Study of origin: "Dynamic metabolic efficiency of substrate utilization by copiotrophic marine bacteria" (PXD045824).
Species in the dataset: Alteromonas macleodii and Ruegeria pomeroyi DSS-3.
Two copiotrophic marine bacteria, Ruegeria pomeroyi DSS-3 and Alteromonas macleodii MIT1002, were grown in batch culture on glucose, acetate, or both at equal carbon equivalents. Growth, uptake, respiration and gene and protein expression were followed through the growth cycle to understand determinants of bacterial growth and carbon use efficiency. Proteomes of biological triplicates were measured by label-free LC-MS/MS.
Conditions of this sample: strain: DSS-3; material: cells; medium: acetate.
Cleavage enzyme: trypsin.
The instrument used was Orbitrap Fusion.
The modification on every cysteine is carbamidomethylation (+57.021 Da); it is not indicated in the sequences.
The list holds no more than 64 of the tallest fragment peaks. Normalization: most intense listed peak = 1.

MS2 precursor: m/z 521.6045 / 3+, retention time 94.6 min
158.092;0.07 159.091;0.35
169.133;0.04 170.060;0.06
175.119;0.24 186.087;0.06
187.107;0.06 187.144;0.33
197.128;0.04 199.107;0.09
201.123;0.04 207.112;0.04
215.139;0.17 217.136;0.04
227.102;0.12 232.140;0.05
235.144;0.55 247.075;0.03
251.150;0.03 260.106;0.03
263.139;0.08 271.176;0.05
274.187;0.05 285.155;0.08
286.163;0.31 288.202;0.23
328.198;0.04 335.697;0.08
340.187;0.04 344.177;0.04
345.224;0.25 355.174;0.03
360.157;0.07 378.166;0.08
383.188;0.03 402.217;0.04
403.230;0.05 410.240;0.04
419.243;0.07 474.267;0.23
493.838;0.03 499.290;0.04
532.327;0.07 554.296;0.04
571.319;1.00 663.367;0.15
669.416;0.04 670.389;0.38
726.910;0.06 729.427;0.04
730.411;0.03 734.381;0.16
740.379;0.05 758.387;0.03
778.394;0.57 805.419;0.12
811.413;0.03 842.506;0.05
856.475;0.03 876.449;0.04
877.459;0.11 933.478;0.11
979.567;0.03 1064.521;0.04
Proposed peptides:
1) TLVGQMGAAYPELGR: 0.99
Molecular formula: C68H111N19O21S; Theoretical neutral mass: 1561.7923 Da; Error: -0.4 ppm; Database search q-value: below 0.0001; From protein: Alanine--tRNA ligase (alaS, Q5LRU1); Location: 328-342; Neutral mass: 1561.792 Da
Assigned peaks: 158.092 y1-NH3; 175.119 y1; 186.087 GQ internal; 187.144 a2; 197.128 b2-H2O; 199.107 PE-CO internal; 215.139 b2; 227.102 PE internal; 232.140 y2; 260.106 QM internal; 285.155 VGQ internal; 286.163 y5++; 328.198 y3-NH3; 340.187 PEL internal; 345.224 y3; 474.267 y4; 499.290 b5; 554.296 y5-NH3; 571.319 y5; 734.381 y6; 740.379 b8-H2O; 758.387 b8; 805.419 y7; 811.413 b9-H2O; 876.449 y8; 933.478 y9; 1064.521 y10
Apparently also in the isolation window: YVDMIMIR (2+), giving 263.139 b2; 288.202 y2; 378.166 b3; 419.243 y3; 532.327 y4; 663.367 y5; 778.394 y6; 877.459 y7